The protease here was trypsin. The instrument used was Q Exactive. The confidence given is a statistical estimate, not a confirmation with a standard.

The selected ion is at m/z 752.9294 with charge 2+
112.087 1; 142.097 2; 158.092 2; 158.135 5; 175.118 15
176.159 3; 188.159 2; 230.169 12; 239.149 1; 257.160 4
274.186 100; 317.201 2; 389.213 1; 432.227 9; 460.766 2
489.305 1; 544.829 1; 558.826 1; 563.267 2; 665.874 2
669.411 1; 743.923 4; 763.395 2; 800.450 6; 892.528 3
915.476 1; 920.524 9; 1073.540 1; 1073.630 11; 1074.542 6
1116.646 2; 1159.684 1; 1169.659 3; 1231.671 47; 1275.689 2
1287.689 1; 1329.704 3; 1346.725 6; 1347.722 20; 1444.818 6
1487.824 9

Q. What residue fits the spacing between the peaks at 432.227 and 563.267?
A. They sit 131.040 apart, and that matches methionine (M) (residue mass 131.040).

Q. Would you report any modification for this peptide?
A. Yes, as follows: a TMT 6/10/11-plex tag on the N-terminus and a TMT 6/10/11-plex tag on K4.

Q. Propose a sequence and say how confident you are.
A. [TMT6plex]-SDMK[TMT6plex]PVDVR
Probability: 0.99
Other candidates: none close

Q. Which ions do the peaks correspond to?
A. immonium R-NH3 at 112.087, y1-NH3 at 158.092, y1 at 175.118, whole tag at 230.169, y2-NH3 at 257.160, y2 at 274.186, b1 at 317.201, y3 at 389.213, b2 at 432.227, b4^2 at 460.766, MK[TMT6plex] internal at 489.305, b6^2 at 558.826, b3 at 563.267, b8^2 at 665.874, K[TMT6plex]PVD internal at 669.411, precursor-H2O^2 at 743.923, a4 at 892.528, b4 at 920.524, y7 at 1073.630, b6 at 1116.646, b7 at 1231.671

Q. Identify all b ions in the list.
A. b1, b2, b3, b4, b6, b7 and b8.

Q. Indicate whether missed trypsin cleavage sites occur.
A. None.

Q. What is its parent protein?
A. Ig-like domain-containing protein (NEMVEDRAFT_v1g384, A7SVH4), residues 326 to 334.

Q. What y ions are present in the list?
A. y1, y2, y3 and y7.